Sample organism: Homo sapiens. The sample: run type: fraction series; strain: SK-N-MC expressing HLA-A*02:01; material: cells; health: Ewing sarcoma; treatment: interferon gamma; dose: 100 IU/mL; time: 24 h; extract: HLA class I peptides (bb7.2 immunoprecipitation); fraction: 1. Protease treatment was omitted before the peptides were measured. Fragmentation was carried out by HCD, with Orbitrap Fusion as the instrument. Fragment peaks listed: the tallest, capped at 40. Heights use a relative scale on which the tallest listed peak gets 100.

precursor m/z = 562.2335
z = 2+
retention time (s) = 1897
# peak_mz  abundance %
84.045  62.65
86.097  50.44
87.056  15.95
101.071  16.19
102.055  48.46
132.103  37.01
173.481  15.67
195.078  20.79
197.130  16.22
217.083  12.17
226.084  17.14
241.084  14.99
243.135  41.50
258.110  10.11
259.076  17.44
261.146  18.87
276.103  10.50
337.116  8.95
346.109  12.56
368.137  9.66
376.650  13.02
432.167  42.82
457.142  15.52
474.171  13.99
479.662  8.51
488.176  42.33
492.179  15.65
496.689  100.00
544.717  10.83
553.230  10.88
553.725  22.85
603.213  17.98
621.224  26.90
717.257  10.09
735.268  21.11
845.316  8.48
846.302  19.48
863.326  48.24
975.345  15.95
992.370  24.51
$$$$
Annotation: immonium E-H2O (84.045); immonium L/I (86.097); immonium N (87.056); a1+ (101.071); immonium E (102.055); y1+ (132.103); SE internal (217.083); y2-H2O+ (243.135); QE internal (258.110); b2-NH3+ (259.076); y2+ (261.146); b2+ (276.103); b3-NH3+ (346.109); b4-H2O+ (474.171); b4+ (492.179); prec-H2O++ (553.230); prec-NH3++ (553.725); b5-H2O+ (603.213); b5+ (621.224); b6-H2O+ (717.257); b6+ (735.268); b7-H2O+ (845.316); b7-NH3+ (846.302); b7+ (863.326); b8-NH3+ (975.345); b8+ (992.370)
Likeliest peptide: QM(ox)SEENQEL (99%)
Modifications: oxidation on M2 | Precursor mass error: +2.2 ppm | Bond coverage: 6 of 8 | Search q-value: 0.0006 | Organism: Homo sapiens | Order not fixed by the main ion series: Q1-M2, S3-E4